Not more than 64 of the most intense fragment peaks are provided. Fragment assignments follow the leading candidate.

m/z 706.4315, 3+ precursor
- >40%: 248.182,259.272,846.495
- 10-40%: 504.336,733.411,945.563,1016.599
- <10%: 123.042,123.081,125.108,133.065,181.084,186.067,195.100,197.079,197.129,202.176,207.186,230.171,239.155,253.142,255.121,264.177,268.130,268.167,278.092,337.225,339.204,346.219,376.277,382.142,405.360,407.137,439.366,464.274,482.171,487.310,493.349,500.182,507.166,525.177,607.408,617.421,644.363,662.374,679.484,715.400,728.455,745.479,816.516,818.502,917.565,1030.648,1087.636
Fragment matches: 230.171: whole tag; 376.277: y1+; 464.274: b2+; 487.310: y2-NH3+; 504.336: y2+; 617.421: y3+; 644.363: b4-H2O+; 662.374: b4+; 715.400: b5-H2O+; 728.455: y12++; 733.411: b5+; 745.479: y4+; 816.516: y5+; 818.502: y14-H2O++; 846.495: b6+; 917.565: y6+; 945.563: b7+; 1016.599: b8+; 1030.648: y7+; 1087.636: b9+
Rank 1: [+229.1629]-FSPTAIVAAITAQIQK[+229.1629] (prob. 99%)
Modifications: a TMT 6/10/11-plex tag on the N-terminus and a TMT 6/10/11-plex tag on K16
Precursor error: +3.1 ppm
Explained intensity: 49%
Bond coverage: 13 of 15
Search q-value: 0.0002
Protein: Endoribonuclease EndoA (ndoA, P96622)
Protein positions: 38-53
Taxon: Bacillus subtilis
Observed mass: 2116.273 Da

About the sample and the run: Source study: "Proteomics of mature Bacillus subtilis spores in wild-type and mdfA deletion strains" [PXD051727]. Organism of origin: Bacillus subtilis PY79. Proteins were proteolysed with trypsin. The measurements were made on Orbitrap Fusion.